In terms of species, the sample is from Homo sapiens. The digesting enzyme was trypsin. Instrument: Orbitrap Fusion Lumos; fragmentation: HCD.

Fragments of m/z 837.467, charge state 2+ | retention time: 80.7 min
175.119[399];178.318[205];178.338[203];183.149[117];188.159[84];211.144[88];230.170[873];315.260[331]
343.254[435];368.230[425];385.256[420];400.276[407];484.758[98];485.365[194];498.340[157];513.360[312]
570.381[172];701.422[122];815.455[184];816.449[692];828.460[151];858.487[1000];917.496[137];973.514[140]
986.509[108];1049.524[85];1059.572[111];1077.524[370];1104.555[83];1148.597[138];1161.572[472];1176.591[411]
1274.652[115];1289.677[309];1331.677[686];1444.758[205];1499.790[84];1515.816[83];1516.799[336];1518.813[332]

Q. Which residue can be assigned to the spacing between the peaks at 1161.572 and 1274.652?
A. With a residue mass of 113.084, leucine or isoleucine (L/I) matches the gap of 113.080.

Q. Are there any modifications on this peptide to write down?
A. Affirmative: a TMT 6/10/11-plex tag on the N-terminus and carbamidomethylation on C8.

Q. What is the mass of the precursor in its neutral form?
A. The m/z less the proton mass (1.00728), all multiplied by 2, is 1672.919 Da.

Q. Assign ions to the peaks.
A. 175.119 y1, 385.256 y3, 498.340 y4, 858.487 y7, 973.514 y8, 1104.555 y9, 1161.572 y10, 1274.652 y11, 1331.677 y12, 343.254 b1, 400.276 b2, 513.360 b3, 570.381 b4, 701.422 b5, 816.449 b6, 917.496 b7, 1077.524 b8, 1176.591 b9, 1289.677 b10, 368.230 y3-17, 315.260 a1, 485.365 a3, 1049.524 a8, 1148.597 a9, 828.460 prec-18^2, 183.149 internal-IP-28, 211.144 internal-IP, 230.170 tag ion

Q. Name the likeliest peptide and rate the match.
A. (tmt)-LGIGMDTC(cam)VIPLR (prob. 99%)

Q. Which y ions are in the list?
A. y1, y3, y4, y7, y8, y9, y10, y11 and y12.

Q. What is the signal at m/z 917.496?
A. Assignment for m/z 917.496: b7, i.e. the first 7 residues (LGIGMDT), charge 1+.